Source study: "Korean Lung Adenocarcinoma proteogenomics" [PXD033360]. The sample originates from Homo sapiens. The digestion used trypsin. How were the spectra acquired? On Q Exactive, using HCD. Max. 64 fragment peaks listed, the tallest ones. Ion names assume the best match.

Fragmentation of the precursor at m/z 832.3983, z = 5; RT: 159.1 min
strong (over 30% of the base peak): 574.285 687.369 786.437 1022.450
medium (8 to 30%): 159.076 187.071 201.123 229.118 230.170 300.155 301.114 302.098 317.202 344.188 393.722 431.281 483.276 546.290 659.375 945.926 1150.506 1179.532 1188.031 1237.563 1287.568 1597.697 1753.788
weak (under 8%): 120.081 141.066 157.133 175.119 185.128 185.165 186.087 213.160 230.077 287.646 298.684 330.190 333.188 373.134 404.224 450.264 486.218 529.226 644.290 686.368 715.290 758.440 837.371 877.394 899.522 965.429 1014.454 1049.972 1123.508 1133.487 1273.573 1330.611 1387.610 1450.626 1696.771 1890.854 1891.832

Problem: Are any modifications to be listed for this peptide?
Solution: The answer is yes: a TMT 6/10/11-plex tag on the N-terminus, carbamidomethylation on C3, carbamidomethylation on C29 and carbamidomethylation on C30.

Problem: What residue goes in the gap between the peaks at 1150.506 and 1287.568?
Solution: The residue mass of histidine (H) is 137.059, which matches the gap of 137.062.

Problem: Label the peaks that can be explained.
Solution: 687.369 b4, 574.285 b3, 786.437 b5, 1022.450 y9, 659.375 a4, 1150.506 y10, 317.202 b1, 187.071 internal AD, 1287.568 y11, 302.098 internal DAD, 300.155 internal LAD, 1753.788 y15, 945.926 y16²⁺, 1188.031 y20²⁺, 230.170 cleaved tag, 546.290 a3, 159.076 internal AS, 229.118 internal DL, 1597.697 y13, 301.114 internal DNA, 1237.563 y21²⁺, 201.123 internal DL-CO, 1450.626 y12, 175.119 y1, 899.522 b6, 644.290 y11²⁺, 1014.454 y17²⁺, 230.077 internal DN, 837.371 y7, 758.440 a5, 1133.487 y10-NH3, 404.224 y4, 157.133 internal LA-CO, 877.394 y15²⁺, 185.165 internal IV-CO, 1123.508 y19²⁺, 373.134 internal ADAD, 185.128 internal LA, 213.160 internal IV, 1890.854 y16, 333.188 y3, 1387.610 y24²⁺, 965.429 y8, 1049.972 y18²⁺, 141.066 internal AS-H2O, 120.081 imm(F), 1696.771 y14, 186.087 internal NA

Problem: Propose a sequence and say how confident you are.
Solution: [TMT6plex]-SPC[Carbamidomethyl]IVLADADLDNAVEFAHHGVFYHQGQC[Carbamidomethyl]C[Carbamidomethyl]IAASR
Probability correct: 99%

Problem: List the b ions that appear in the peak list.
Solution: b1, b3, b4, b5 and b6.

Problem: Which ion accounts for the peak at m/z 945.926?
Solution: m/z 945.926 is y16²⁺: the last 16 residues (HGVFYHQGQCCIAASR), charge 2+.

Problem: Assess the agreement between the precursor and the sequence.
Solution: Theoretical m/z = 832.3975, thus error = +1.0 ppm.

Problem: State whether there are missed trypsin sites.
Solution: The peptide contains none.